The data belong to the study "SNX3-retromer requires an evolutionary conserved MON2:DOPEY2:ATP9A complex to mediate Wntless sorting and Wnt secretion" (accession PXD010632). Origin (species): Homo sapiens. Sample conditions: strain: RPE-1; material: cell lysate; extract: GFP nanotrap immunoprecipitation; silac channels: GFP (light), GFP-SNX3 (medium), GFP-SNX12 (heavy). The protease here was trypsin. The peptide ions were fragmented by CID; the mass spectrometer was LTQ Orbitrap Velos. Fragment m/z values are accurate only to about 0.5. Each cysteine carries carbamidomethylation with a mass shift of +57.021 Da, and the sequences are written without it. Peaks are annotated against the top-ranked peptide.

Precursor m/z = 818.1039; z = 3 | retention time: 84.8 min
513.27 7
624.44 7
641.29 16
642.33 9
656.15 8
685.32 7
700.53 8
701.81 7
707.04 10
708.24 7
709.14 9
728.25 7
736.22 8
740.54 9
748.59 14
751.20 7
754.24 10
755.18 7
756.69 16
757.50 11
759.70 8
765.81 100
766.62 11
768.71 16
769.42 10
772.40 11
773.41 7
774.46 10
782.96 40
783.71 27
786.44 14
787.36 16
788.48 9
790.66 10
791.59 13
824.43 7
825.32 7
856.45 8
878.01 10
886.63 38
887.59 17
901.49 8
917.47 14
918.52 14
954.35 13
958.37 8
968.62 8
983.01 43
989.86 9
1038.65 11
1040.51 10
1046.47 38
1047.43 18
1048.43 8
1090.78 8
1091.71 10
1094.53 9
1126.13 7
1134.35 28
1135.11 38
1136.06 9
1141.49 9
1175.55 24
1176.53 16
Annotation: 513.27: y4, 641.29: y5 +Q, 917.47: y7 +LY, 1046.47: y8 +E, 1175.55: y9 +E, 707.04: y11(2+) +TK[Label:13C(6)15N(2)], 886.63: y14(2+) +PYV, 954.35: y15(2+) +K[Label:13C(6)15N(2)], 983.01: y16(2+) +G, 1040.51: b10, 1141.49: b11 +T, 768.71: b14(2+) +K[Label:13C(6)15N(2)]EE, 786.44: y6-18, 787.36: y6-17, 642.33: y5+i, 788.48: y6-17+i, 1176.53: y9+i
Sequence: ALSSEGK[Label:13C(6)15N(2)]PYVTK[Label:13C(6)15N(2)]EELYQNLTR[Label:13C(6)15N(4)] (almost certain, 99%)
Mods: a heavy SILAC label on K7, a heavy SILAC label on K12 and a heavy SILAC label on R21
Precursor mass error: +1.8 ppm
Matched intensity: 32%
Bonds covered: 10 of 20
Source protein: Spectrin alpha chain, non-erythrocytic 1 (SPTAN1, Q13813)
Species: Homo sapiens
Observed mass: 2451.290 Da